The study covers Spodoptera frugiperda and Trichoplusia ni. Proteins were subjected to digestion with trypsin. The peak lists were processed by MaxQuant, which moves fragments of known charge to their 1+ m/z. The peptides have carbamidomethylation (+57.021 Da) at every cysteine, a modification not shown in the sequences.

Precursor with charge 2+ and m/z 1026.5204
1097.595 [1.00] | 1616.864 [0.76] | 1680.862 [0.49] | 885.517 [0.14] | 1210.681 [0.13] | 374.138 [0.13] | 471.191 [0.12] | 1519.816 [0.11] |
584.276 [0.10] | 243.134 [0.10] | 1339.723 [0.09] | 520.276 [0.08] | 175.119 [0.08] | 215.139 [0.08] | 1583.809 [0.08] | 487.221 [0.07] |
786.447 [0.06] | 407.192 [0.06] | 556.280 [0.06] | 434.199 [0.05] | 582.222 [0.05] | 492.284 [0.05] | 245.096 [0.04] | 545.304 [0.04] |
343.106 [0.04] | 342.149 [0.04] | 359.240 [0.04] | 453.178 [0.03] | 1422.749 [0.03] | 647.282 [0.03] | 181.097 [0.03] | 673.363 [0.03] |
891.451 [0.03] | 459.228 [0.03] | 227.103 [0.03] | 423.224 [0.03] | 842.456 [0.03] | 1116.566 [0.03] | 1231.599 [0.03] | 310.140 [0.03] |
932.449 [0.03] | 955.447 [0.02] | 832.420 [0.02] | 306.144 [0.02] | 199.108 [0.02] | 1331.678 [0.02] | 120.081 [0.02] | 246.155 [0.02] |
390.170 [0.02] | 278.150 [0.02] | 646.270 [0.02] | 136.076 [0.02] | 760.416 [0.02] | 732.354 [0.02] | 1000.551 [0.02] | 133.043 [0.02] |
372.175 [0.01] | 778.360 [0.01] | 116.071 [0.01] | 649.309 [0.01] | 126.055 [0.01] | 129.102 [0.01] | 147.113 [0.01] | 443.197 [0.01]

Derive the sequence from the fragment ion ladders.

In neutral form, the 2+ precursor at m/z 1026.5204 has a mass of 2051.026 Da.

In the y series, reading runs from the C-terminus and begins at water plus a proton (19.018):
y1 175.119: +156.101 = R
y2 246.155: +71.036 = A
y3 359.240: +113.085 = L/I
y ion 545.304: +186.064 = a gap consistent with W, or A + D, or E + G
y ion 673.363: +128.059 = Q
y ion 786.447: +113.084 = L/I
y ion 885.517: +99.070 = V
y ion 1000.551: +115.034 = D
y ion 1097.595: +97.044 = P
y ion 1210.681: +113.086 = L/I
y ion 1339.723: +129.042 = E
y ion 1583.809: +244.086 = a gap consistent with D + E, or M(+15.99) + P
y ion 1680.862: +97.053 = P
Remaining mass between the last y ion and MH+: 371.17 = residues left unassigned

b ladder, starting at 1.007 for a proton, read from the N-terminus:
b2 243.134: +242.127 = a gap consistent with E + L/I, or K + N
b3 372.175: +129.041 = E
b ion 955.447: +583.272 = residues left unassigned

What the steps support is [242.127 Da]EP[244.086 Da]ELPDVLQ[186.064 Da]LAR; they leave the rest open. I and L are not distinguished.

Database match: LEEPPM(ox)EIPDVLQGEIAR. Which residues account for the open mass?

242.127: LE, 242.127 by calculation
244.086: PM(ox), 244.088 by calculation
186.064: GE, 186.064 by calculation
Calculated mass 2051.025 Da; observed 2051.026 Da.

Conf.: 0.99
Fragment assignments:
- y1, 175.12
- y2, 246.16
- y3, 359.24
- y5, 545.30
- y6, 673.36
- y7, 786.45
- y8, 885.52
- y9, 1000.55
- y10, 1097.60
- y11, 1210.68
- y12, 1339.72
- y14, 1583.81
- y15, 1680.86
- b2, 243.13
- b3, 372.18
- b8, 955.45
- y14-CH4SO, 1519.82
- y15-CH4SO, 1616.86
- y15-NH3++, 832.42
- b7-CH4SO, 778.36
- b8-CH4SO, 891.45
- a2, 215.14
- internal EP-CO, 199.11
- internal EP, 227.10
- internal PM(ox), 245.10
- internal PPM(ox), 342.15
- internal PM(ox)E, 374.14
- internal M(ox)EI, 390.17
- internal EPPM(ox), 471.19
- internal PM(ox)EI, 487.22
- internal PPM(ox)EI, 584.28